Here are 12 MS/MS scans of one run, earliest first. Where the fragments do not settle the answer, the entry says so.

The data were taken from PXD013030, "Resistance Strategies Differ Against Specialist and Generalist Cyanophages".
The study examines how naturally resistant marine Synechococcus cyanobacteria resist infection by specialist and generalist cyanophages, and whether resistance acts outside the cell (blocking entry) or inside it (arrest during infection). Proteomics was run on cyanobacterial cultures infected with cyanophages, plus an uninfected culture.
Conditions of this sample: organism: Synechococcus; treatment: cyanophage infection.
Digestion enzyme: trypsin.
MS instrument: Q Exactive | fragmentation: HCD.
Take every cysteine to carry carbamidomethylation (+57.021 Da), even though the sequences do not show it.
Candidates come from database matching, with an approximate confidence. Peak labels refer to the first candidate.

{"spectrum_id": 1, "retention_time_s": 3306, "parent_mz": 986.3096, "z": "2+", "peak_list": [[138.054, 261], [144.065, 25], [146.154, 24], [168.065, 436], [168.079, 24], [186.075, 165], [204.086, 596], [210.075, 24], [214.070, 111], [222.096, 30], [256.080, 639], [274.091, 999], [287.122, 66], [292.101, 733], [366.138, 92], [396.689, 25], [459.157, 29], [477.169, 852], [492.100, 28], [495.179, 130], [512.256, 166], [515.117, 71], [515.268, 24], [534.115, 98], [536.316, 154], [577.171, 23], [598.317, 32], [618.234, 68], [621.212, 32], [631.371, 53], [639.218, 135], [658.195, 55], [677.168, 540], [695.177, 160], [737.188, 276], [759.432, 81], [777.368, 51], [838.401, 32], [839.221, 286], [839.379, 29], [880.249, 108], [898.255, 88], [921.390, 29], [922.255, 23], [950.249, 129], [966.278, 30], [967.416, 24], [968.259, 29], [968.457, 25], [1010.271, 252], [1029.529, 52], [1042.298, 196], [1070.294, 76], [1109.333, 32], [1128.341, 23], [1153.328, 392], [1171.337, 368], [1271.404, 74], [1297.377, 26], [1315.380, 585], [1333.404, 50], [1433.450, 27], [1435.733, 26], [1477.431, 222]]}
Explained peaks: none made
Possible identities: no peptide assigned

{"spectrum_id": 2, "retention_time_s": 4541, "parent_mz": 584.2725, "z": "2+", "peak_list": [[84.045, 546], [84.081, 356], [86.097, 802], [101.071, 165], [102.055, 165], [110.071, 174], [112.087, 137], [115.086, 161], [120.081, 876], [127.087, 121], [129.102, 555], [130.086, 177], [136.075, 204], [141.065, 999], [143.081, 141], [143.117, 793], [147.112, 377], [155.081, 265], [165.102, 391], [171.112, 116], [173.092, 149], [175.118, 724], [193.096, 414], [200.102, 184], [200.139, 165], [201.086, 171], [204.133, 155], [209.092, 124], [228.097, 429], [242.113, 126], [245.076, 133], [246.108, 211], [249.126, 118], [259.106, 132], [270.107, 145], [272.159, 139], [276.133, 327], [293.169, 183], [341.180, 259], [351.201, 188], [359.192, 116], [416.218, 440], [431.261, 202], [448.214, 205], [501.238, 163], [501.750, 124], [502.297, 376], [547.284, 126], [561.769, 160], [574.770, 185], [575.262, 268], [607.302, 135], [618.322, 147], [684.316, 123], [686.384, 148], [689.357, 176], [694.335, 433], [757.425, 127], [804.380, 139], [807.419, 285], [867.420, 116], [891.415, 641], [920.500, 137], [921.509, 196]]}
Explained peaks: none made
Possible identities: unidentified

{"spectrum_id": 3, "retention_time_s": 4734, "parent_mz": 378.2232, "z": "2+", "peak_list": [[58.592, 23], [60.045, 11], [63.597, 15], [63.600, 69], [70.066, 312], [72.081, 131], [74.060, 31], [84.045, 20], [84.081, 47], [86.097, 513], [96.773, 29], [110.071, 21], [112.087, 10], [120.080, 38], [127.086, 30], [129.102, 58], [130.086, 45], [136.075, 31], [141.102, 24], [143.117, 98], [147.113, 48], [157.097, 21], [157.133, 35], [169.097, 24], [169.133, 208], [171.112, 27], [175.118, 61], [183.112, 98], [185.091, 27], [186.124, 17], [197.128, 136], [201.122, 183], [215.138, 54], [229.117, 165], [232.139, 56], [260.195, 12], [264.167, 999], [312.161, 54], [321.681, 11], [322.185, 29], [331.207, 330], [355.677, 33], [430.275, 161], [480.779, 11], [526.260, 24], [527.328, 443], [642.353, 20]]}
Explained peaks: {"175.118": "y1 +R", "232.139": "y2 +G", "331.207": "y3 +V", "430.275": "y4 +V", "527.328": "y5 +P", "264.167": "y5++", "642.353": "y6 +D", "321.681": "y6++", "229.117": "b2 +LD", "201.122": "a2", "129.102": "internal-VG-CO", "157.097": "internal-VG", "169.133": "internal-PV-CO", "197.128": "internal-PV", "70.066": "imm(P)", "72.081": "imm(V)", "86.097": "imm(L/I)", "112.087": "imm(R-NH3)"}
Possible identities:
1. LDPVVGR 95%

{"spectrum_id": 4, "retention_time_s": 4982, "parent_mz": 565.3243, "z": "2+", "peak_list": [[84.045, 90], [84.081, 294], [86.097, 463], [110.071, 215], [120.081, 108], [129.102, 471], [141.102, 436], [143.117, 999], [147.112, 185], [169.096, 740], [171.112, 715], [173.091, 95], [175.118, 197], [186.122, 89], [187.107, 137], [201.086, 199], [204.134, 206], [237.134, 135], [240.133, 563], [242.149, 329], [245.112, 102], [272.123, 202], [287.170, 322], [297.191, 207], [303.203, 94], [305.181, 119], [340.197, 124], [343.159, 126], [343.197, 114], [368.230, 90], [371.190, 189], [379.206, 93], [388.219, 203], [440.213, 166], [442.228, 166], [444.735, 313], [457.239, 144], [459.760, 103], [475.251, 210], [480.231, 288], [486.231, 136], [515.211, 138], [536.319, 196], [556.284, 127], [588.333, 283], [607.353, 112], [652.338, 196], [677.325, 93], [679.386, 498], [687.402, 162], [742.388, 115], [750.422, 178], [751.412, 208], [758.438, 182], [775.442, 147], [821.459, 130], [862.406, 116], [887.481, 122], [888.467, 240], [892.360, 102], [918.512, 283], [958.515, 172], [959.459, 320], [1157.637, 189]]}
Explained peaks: none made
Possible identities: unidentified

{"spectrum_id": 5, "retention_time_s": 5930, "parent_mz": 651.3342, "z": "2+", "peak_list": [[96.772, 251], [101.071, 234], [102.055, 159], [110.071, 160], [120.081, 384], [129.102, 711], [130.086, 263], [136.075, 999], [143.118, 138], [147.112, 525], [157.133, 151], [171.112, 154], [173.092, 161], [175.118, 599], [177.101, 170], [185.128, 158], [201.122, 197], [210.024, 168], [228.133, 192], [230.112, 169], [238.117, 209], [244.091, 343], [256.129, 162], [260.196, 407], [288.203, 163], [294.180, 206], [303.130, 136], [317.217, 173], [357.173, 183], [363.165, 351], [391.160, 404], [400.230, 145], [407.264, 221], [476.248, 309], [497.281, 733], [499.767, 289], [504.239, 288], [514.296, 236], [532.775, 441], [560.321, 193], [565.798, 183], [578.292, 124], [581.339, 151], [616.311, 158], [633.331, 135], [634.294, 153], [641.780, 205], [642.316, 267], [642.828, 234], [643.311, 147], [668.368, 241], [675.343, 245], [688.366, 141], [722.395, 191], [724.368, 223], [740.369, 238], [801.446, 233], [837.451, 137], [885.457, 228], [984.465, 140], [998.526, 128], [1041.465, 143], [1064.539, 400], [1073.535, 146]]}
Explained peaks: none made
Possible identities: none found

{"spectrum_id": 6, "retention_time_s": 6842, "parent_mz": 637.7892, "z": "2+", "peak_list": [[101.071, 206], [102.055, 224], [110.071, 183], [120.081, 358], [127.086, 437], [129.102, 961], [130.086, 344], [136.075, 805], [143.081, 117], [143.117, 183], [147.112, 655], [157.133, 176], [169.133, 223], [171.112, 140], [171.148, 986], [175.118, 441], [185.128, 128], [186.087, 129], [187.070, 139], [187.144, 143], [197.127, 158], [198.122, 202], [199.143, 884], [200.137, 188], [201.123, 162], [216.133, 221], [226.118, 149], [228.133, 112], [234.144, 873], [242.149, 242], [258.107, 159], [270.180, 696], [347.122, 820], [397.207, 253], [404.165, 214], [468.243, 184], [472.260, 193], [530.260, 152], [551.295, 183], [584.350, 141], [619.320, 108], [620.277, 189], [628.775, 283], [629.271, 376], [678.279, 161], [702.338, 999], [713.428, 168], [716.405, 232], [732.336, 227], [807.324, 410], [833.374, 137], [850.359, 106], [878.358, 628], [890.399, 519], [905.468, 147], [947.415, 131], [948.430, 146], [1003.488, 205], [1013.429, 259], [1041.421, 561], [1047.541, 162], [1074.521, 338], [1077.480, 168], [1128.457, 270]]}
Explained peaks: none made
Possible identities: no peptide assigned

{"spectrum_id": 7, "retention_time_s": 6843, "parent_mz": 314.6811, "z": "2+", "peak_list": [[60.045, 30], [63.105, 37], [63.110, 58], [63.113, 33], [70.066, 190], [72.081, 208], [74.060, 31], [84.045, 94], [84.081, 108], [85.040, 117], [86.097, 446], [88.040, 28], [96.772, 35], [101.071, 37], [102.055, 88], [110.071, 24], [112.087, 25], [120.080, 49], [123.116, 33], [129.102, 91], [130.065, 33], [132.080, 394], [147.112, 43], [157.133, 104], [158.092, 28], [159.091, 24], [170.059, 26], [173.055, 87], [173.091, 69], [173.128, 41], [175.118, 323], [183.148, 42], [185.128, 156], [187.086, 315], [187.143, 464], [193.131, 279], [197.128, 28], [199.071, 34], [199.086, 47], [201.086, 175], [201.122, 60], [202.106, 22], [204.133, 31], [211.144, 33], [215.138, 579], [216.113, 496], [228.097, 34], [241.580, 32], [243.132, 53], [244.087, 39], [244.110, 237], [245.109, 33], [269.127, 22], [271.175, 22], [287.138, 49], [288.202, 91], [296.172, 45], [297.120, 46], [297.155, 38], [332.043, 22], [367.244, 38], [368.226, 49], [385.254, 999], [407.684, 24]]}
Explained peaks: none made
Possible identities: not identified

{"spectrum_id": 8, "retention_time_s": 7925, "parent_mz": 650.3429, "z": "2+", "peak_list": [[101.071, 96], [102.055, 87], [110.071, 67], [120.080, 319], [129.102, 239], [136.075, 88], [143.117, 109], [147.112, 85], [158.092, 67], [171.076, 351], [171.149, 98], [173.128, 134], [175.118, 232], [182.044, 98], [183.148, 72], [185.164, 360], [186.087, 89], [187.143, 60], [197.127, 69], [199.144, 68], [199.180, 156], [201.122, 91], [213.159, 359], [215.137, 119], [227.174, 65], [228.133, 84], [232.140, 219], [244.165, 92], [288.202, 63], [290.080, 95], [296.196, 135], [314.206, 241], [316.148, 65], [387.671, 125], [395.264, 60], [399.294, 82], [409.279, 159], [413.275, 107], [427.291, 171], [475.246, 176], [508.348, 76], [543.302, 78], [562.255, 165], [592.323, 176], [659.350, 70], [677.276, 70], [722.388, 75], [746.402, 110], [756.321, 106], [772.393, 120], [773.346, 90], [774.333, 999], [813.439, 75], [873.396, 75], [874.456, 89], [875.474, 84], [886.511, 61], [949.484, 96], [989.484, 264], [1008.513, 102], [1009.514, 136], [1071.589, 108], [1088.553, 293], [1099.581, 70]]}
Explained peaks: {"175.118": "y1 +R", "232.140": "y2 +G", "772.393": "y8", "1099.581": "y11 +DLV", "201.122": "b2 +TV", "316.148": "b3 +D", "813.439": "b8", "158.092": "y1-NH3", "173.128": "a2"}
Possible identities:
1. TVDLVVDATGPGR 40%

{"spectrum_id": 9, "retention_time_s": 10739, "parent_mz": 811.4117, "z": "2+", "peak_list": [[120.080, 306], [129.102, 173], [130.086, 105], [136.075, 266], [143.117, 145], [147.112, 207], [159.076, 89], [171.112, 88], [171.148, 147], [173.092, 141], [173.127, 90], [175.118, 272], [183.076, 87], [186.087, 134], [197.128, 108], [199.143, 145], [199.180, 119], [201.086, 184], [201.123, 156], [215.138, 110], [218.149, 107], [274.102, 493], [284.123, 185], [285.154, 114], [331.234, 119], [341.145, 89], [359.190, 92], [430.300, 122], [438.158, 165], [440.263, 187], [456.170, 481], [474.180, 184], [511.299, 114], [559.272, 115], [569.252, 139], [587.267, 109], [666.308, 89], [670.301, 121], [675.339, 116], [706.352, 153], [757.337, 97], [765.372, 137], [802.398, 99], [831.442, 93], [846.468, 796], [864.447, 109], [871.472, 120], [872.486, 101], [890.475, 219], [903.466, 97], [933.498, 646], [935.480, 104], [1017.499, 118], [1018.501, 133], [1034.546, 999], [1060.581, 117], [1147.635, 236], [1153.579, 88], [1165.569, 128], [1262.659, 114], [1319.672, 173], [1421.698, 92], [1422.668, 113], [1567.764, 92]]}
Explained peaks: none made
Possible identities: none found

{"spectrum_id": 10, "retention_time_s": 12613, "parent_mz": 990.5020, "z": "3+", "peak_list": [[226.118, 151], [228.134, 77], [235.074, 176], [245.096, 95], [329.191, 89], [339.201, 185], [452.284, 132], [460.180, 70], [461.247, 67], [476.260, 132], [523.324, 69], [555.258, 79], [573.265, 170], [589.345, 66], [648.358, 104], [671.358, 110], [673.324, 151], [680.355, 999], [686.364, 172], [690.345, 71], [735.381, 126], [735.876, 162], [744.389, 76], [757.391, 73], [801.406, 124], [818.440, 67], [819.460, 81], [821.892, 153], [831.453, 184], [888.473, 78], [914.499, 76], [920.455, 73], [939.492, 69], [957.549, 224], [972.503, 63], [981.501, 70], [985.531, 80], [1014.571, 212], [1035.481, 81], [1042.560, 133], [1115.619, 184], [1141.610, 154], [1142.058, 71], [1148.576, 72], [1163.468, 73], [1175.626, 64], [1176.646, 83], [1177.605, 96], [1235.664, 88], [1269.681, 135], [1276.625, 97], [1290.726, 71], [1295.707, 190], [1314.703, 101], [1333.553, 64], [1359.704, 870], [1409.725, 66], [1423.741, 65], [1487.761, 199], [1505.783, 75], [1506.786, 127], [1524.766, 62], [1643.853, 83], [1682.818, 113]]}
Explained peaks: none made
Possible identities: not identified

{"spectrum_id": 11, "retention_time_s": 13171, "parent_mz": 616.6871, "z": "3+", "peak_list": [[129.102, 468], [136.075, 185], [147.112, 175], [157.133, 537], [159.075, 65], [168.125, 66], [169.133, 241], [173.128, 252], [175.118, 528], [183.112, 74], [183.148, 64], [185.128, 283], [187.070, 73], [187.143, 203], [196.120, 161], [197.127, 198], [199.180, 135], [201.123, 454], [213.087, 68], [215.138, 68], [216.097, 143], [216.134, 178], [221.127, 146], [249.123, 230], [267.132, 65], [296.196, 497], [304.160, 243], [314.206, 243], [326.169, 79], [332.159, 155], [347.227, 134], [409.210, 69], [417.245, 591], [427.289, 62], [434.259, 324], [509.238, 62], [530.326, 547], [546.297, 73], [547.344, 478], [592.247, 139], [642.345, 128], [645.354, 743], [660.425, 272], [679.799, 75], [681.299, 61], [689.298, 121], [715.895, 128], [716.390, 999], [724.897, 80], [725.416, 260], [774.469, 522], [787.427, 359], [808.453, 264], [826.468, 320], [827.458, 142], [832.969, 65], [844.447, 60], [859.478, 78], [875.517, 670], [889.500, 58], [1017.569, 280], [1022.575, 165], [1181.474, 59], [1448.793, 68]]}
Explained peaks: none made
Possible identities: no peptide assigned

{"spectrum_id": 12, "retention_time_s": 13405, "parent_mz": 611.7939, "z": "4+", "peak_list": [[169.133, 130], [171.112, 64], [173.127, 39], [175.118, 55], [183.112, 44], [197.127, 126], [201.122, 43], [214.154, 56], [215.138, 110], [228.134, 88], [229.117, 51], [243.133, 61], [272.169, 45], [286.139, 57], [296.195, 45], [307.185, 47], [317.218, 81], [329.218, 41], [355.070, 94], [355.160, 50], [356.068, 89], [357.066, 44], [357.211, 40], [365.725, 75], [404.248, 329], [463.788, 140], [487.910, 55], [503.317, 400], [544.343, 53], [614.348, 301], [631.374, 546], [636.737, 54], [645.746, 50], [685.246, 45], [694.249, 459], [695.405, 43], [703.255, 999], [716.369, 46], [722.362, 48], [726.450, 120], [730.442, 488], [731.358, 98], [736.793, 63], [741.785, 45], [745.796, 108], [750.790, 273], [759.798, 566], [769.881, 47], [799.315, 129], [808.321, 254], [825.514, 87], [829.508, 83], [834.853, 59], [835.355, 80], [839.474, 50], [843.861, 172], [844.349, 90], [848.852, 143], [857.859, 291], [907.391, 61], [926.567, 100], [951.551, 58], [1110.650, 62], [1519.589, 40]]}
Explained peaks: none made
Possible identities: unassigned